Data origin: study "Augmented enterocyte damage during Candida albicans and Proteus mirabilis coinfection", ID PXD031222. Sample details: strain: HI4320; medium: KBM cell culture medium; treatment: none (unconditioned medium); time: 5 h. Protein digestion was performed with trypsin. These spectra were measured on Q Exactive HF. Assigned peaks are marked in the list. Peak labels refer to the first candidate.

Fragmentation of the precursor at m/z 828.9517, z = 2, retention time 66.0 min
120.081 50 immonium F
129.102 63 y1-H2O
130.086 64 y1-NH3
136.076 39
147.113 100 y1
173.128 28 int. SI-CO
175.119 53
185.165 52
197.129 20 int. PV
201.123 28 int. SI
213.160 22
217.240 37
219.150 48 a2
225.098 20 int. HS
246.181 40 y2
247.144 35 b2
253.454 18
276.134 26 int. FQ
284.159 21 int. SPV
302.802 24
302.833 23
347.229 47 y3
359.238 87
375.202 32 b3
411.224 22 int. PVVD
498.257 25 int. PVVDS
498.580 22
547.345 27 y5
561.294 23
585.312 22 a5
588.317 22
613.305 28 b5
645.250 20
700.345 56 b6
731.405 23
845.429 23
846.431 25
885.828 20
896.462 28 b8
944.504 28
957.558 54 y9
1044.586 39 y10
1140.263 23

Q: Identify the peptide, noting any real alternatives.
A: VFQTHSPVVDSITVK
How sure: firm

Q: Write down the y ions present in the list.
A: y1, y2, y3, y5, y9 and y10.